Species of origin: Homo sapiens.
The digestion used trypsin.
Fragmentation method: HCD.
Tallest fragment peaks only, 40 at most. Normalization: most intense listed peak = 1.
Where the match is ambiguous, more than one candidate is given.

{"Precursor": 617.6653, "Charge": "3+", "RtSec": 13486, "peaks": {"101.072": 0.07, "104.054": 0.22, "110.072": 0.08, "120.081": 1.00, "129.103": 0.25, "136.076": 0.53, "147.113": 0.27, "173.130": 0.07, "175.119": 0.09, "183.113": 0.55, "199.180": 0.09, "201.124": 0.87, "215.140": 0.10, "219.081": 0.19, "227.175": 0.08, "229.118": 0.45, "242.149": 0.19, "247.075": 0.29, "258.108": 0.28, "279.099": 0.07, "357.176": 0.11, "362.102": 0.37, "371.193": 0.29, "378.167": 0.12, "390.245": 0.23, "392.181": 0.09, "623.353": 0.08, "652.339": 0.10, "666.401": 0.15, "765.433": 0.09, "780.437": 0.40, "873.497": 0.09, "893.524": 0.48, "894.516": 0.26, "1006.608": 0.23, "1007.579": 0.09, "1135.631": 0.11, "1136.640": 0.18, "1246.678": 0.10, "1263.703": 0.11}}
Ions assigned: 101.072 -> imm. Q | 104.054 -> imm. M | 129.103 -> y_1-H2O | 136.076 -> imm. Y | 147.113 -> y_1 | 199.180 -> IL-CO internal | 201.124 -> a_2 | 219.081 -> DM-CO internal | 227.175 -> IL internal | 229.118 -> b_2 | 242.149 -> IQ internal | 247.075 -> DM internal | 258.108 -> QE internal | 357.176 -> DIQ internal | 362.102 -> DMD internal | 371.193 -> IQE internal | 390.245 -> y_3 | 623.353 -> y_10-H2O^2 | 666.401 -> y_5 | 780.437 -> y_6 | 893.524 -> y_7 | 1006.608 -> y_8 | 1135.631 -> y_9 | 1246.678 -> y_10-NH3 | 1263.703 -> y_10
Call: LDMDIQEILNYISRK
Confidence: high, 90%
PTMs: none
Molecular formula: C81H135N21O26S
Calculated monoisotopic mass: 1849.9608 Da
Explained intensity: 68%
Observed mass: 1849.974 Da
Stretches of unproven order: L1-D2, M3-I5, Y11-I12, S13-R14